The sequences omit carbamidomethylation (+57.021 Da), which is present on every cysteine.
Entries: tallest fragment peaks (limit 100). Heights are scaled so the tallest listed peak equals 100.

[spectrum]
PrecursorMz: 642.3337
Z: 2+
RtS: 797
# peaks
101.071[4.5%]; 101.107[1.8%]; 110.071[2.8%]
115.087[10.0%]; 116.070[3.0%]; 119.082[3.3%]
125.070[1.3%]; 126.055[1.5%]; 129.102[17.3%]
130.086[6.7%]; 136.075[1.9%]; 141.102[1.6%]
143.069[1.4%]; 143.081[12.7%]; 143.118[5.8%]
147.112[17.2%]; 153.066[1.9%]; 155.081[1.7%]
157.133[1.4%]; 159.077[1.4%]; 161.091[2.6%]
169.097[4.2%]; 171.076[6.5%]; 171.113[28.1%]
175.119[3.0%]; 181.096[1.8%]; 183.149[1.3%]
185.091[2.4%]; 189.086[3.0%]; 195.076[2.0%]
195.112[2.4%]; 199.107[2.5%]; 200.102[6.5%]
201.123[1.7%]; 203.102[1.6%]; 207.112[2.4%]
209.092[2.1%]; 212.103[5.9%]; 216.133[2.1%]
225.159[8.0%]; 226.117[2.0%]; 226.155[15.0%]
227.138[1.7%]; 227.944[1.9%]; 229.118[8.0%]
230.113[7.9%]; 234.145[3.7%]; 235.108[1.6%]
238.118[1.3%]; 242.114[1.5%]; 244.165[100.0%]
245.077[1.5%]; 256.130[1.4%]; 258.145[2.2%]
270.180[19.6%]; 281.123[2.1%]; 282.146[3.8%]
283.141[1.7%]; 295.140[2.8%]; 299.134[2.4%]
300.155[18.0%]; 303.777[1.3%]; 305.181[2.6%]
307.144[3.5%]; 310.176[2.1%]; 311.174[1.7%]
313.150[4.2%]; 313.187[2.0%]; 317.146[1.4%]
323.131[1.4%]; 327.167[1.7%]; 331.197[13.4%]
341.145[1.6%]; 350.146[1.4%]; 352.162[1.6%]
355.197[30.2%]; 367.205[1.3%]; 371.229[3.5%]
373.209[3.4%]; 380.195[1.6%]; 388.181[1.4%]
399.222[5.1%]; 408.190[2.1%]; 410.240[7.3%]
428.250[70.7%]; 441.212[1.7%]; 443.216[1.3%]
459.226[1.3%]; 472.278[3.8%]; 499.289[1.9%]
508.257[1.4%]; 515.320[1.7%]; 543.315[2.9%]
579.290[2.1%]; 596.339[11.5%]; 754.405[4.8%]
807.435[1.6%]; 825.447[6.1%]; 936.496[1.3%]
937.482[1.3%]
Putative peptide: AASTQAGTPAPPSK
Estimated probability: 99%
Mods: none; Elemental formula: C54H90N16O20; Calculated monoisotopic mass: 1282.6517 Da; Intensity explained: 38%; Order not shown by the fragments: T4-Q5, G7-T8
Marked peaks:
| m/z | ion |
|---|---|
| 428.250 | y4 |
| 129.102 | y1-H2O |
| 147.112 | y1 |
| 331.197 | y3 |
| 143.081 | b2 |
| 596.339 | y6 |
| 115.087 | a2 |
| 230.113 | b3 |
| 410.240 | y4-H2O |
| 130.086 | y1-NH3 |
| 825.447 | y9 |
| 212.103 | b3-H2O |
| 754.405 | y8 |
| 101.071 | imm(Q) |
| 313.150 | b4-H2O |
| 282.146 | int(PPS) |
| 234.145 | y2 |
| 299.134 | int(STQ-H2O) |
| 216.133 | y2-H2O |
| 313.187 | y3-H2O |
| 499.289 | y5 |
| 101.107 | imm(K) |
| 441.212 | b5-H2O |
| 327.167 | int(AGTP) |
| 807.435 | y9-H2O |
| 388.181 | int(ASTQ) |
| 256.130 | int(GTP) |
| 317.146 | int(STQ) |
| 238.118 | int(GTP-H2O) |
| 125.070 | b2-H2O |

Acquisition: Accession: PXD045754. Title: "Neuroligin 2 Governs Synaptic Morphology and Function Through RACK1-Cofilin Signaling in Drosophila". The origin of the sample is Drosophila melanogaster. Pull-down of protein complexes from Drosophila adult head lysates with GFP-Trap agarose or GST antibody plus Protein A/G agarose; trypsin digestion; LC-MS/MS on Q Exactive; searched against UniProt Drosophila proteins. Sample details: extract: affinity pull-down. Protein cleavage by trypsin. The peptide ions were fragmented by HCD; the mass spectrometer was Q Exactive.